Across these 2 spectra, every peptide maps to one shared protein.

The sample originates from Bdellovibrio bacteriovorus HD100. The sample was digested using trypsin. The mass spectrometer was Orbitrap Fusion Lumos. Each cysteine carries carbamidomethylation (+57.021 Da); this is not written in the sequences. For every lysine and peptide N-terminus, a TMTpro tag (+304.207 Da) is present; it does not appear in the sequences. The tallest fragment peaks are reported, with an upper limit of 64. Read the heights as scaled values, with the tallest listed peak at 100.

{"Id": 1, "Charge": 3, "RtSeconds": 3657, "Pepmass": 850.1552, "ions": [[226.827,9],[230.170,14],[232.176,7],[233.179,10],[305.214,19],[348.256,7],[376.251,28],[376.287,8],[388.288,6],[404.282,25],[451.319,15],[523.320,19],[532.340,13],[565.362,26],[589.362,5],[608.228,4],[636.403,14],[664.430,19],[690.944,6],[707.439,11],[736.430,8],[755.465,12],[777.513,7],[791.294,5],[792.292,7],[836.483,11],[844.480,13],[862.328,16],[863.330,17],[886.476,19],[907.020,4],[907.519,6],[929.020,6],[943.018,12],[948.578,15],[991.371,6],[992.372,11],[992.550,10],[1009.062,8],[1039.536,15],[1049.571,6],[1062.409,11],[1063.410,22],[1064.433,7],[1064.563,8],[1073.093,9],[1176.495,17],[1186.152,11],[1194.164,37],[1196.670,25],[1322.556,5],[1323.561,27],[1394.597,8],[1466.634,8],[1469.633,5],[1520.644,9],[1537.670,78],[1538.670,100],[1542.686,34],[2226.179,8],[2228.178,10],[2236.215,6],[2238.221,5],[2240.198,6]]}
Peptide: VQGFSTDEKGNIVNK
Estimated confidence: 99%
Assignments: {"whole tag": 305.214, "a1": 376.287, "b1": 404.282, "y1": 451.319, "b2": 532.340, "y2": 565.362, "b3": 589.362, "y3": 664.430, "y7^2+": 690.944, "b4": 736.430, "y8^2+": 755.465, "y4": 777.513, "precursor-NH3^3+": 844.480, "b11^2+": 886.476, "y11^2+": 907.020, "y11^2+ iso1": 907.519, "b12^2+": 943.018, "y6": 948.578, "b13^2+": 992.550, "y13^2+": 1009.062, "b7": 1039.536, "b14^2+": 1049.571, "y14^2+": 1073.093}

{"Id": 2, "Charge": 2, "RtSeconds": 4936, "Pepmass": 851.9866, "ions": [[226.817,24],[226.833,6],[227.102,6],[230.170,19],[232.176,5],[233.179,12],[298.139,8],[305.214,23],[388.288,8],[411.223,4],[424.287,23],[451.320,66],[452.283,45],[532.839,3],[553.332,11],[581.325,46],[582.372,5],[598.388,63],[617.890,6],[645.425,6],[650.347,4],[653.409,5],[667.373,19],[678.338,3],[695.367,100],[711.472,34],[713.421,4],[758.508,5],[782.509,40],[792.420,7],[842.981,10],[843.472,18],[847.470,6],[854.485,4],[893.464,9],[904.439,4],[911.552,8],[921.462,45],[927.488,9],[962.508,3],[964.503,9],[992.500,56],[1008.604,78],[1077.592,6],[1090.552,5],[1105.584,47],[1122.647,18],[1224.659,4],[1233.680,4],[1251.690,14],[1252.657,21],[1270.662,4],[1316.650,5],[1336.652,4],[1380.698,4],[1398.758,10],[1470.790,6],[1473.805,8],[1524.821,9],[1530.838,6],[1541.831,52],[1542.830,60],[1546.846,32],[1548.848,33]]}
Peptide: FENPEALFK
Estimated confidence: 99%
Assignments: {"internal PE": 227.102, "internal PEA": 298.139, "whole tag": 305.214, "internal PEAL": 411.223, "a1": 424.287, "y1": 451.320, "b1": 452.283, "a2": 553.332, "b2": 581.325, "y2": 598.388, "a3": 667.373, "b3-NH3": 678.338, "b3": 695.367, "y3": 711.472, "y4": 782.509, "b4": 792.420, "precursor-H2O^2+": 842.981, "precursor-NH3^2+": 843.472, "a5": 893.464, "b5-NH3": 904.439, "y5": 911.552, "b5": 921.462, "a6": 964.503, "b6": 992.500, "y6": 1008.604, "a7": 1077.592, "b7": 1105.584, "y7": 1122.647, "a8": 1224.659, "y8-H2O": 1233.680, "y8": 1251.690, "b8": 1252.657}

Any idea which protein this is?
Flagellar hook protein FlgE (flgE, Q6MHY9).

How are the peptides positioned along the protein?
VQGFSTDEKGNIVNK (127-141), FENPEALFK (343-351).

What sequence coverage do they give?
They account for 24 of the protein's 427 residues (6%).